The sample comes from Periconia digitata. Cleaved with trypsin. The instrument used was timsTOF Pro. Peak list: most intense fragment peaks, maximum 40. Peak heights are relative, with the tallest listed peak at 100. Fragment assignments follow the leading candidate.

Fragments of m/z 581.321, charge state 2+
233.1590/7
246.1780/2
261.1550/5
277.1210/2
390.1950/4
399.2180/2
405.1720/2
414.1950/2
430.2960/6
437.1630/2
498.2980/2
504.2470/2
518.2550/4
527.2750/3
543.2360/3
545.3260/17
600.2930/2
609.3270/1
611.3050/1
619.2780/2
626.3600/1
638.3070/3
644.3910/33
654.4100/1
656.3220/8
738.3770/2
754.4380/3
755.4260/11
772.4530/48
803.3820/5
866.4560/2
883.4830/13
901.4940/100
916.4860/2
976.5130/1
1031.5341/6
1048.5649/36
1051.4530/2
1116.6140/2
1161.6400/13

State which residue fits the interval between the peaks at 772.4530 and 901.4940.
The residue matching the gap of 129.0410 is glutamate (E), residue mass 129.0426.

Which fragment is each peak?
y2 at 246.1780 | y4 at 430.2960 | y5 at 545.3260 | y6 at 644.3910 | y7 at 772.4530 | y8 at 901.4940 | y9 at 1048.5649 | b2 at 261.1550 | b3 at 390.1950 | b4 at 518.2550 | b7 at 803.3820 | b8 at 916.4860 | y7-H2O at 754.4380 | y7-NH3 at 755.4260 | y8-H2O at 883.4830 | y9-NH3 at 1031.5341 | b5-NH3 at 600.2930 | a2 at 233.1590 | precursor at 1161.6400 | internal-VDAL at 399.2180 | internal-FEQ at 405.1720 | internal-QVDA at 414.1950

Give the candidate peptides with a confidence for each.
LFEQVDALVK [firm, 99%]

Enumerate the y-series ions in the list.
y2, y4, y5, y6, y7, y8 and y9.